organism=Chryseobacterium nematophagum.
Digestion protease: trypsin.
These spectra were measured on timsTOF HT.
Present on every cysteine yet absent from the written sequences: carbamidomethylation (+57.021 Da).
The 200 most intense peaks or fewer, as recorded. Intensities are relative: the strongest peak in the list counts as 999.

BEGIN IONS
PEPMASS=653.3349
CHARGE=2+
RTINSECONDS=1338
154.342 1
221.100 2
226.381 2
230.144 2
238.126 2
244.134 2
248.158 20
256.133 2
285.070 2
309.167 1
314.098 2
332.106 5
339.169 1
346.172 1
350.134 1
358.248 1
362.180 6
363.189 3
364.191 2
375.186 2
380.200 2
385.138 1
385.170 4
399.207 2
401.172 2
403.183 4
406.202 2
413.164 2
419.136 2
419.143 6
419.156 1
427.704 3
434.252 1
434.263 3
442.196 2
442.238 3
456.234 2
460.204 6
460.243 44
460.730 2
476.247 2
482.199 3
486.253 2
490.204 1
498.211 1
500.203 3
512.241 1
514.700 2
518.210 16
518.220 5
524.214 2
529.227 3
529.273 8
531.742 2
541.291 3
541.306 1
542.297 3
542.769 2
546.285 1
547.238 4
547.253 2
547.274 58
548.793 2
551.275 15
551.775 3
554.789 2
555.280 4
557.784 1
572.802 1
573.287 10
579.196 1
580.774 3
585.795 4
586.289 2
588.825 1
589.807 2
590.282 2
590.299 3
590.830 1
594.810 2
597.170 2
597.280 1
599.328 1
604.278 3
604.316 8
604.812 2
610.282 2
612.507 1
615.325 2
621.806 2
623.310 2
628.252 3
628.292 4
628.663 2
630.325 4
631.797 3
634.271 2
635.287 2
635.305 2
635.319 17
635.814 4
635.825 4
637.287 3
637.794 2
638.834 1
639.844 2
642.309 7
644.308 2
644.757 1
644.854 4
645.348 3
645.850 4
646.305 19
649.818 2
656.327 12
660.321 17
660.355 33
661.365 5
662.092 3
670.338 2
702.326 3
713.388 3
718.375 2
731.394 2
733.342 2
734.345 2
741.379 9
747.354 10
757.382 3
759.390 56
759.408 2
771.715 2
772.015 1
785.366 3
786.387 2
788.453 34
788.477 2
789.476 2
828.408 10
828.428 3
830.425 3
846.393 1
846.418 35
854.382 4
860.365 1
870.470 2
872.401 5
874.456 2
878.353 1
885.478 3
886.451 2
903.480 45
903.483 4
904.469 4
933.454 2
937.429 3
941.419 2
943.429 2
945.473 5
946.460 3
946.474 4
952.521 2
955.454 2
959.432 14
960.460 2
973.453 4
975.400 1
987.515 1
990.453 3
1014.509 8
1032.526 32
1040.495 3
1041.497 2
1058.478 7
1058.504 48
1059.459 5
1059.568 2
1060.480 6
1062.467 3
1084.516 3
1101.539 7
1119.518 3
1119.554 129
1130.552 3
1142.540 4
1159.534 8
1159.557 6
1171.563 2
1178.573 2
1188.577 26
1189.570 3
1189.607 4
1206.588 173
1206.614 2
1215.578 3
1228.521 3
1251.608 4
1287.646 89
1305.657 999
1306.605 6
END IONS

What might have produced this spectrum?
VSSEDKISPDTK, 99%

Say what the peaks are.
248.158: y2 | 363.189: y3 | 460.243: y4 | 547.274: y5 | 660.355: y6 | 788.453: y7 | 903.480: y8 | 1032.526: y9 | 1119.554: y10 | 1206.588: y11 | 403.183: b4 | 518.210: b5 | 646.305: b6 | 759.390: b7 | 380.200: b7 2+ | 846.418: b8 | 1058.504: b10 | 1159.557: b11 | 886.451: y8-NH3 | 1014.509: y9-H2O | 1101.539: y10-H2O | 551.275: y10-H2O 2+ | 1188.577: y11-H2O | 256.133: b3-H2O | 385.170: b4-H2O | 500.203: b5-H2O | 628.292: b6-H2O | 741.379: b7-H2O | 828.408: b8-H2O | 1040.495: b10-H2O | 375.186: a4 | 731.394: a7 | 1305.657: precursor | 419.143: int SSED | 460.204: int SEDK | 551.775: y10-H2O 2+ isotope | 1041.497: b10-H2O isotope | 1189.570: y11-H2O isotope

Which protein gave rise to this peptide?
T9SS C-terminal target domain-containing protein (D1632_13315, A0A3M7L9C6), residues 838 to 849 (other genes whose proteins hold it: 3).

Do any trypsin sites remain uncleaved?
It contains 1, located after K6.